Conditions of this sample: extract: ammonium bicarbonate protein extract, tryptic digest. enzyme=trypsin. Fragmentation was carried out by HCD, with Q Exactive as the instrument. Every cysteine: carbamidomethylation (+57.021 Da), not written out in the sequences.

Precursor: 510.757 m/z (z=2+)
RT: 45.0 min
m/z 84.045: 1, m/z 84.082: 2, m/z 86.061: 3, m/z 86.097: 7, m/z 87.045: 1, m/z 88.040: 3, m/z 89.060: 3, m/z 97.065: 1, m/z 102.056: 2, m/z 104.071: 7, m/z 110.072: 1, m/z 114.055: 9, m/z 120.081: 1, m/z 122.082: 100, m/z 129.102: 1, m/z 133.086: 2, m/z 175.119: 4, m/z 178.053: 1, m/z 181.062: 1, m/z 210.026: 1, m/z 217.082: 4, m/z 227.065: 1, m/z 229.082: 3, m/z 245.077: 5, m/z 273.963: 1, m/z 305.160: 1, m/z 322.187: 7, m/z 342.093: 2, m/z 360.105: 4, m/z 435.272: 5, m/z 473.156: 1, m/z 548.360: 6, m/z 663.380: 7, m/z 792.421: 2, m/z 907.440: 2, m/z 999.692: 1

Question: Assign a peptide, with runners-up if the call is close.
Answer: (+42.01)-ADEDLIFR - high, 99%

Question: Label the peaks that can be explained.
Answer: 84.05 = E-H2O immonium, 86.06 = a1, 86.10 = L/I immonium, 88.04 = D immonium, 102.06 = E immonium, 114.06 = b1, 120.08 = F immonium, 175.12 = y1, 229.08 = b2, 305.16 = y2-NH3, 322.19 = y2, 342.09 = internal-DED-H2O, 360.11 = internal-DED, 435.27 = y3, 473.16 = b4, 548.36 = y4, 663.38 = y5, 792.42 = y6, 907.44 = y7

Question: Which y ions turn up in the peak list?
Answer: y1, y2, y3, y4, y5, y6 and y7.

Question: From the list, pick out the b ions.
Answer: b1, b2 and b4.

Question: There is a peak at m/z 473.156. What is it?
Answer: The ion at m/z 473.156 is b4, corresponding to the first 4 residues (ADED), charge 1+.

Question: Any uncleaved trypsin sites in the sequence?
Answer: None.